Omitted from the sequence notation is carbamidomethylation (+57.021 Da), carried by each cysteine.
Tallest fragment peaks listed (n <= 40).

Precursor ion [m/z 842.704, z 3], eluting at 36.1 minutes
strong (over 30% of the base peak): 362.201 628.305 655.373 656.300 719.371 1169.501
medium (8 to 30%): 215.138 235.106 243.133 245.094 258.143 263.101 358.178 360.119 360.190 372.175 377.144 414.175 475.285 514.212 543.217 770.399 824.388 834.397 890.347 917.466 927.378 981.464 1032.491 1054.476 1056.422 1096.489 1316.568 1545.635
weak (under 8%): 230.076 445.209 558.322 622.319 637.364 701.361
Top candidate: IEEFHPATEDFNDFDPM[Oxidation]LSQK 99%
Modifications: oxidation on M17; Calculated mass: 2525.1057 Da; Share of listed intensity explained: 95%; Organism: Flavobacterium johnsoniae; Measured neutral mass: 2525.090 Da
Interpreted peaks: 719.371 -> y6+ | 655.373 -> y6-CH4SO+ | 1169.501 -> b10+ | 656.300 -> b5+ | 362.201 -> y3+ | 628.305 -> a5+ | 215.138 -> a2+ | 245.094 -> internal-PM[Oxidation] | 834.397 -> y7+ | 243.133 -> b2+ | 475.285 -> y4+ | 235.106 -> internal-DF-CO | 514.212 -> internal-PATED | 770.399 -> y7-CH4SO+ | 360.190 -> y6++ | 414.175 -> internal-EFH | 981.464 -> y8+ | 917.466 -> y8-CH4SO+ | 372.175 -> b3+ | 1096.489 -> y9+ | 358.178 -> internal-PM[Oxidation]L | 258.143 -> y2-NH3+ | 1316.568 -> b11+ | 360.119 -> internal-DPM[Oxidation] | 824.388 -> b7+ | 1032.491 -> y9-CH4SO+ | 263.101 -> internal-DF | 377.144 -> internal-DFN | 543.217 -> internal-EEFH | 1054.476 -> b9+ | 1545.635 -> b13+ | 230.076 -> internal-ND | 445.209 -> internal-PM[Oxidation]LS | 558.322 -> y5-CH4SO+ | 622.319 -> y5+ | 701.361 -> y6-H2O+

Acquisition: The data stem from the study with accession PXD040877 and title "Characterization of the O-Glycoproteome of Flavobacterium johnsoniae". Organism(s): Flavobacterium johnsoniae UW101. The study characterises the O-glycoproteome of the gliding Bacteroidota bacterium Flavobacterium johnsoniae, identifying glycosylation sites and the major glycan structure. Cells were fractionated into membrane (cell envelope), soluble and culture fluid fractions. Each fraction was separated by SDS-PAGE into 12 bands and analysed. The sample: strain: UW101; material: soluble fraction; extract: SDS-PAGE gel bands, trypsin digest. Proteins were cut into peptides with trypsin. The spectra were recorded on Orbitrap Fusion Lumos.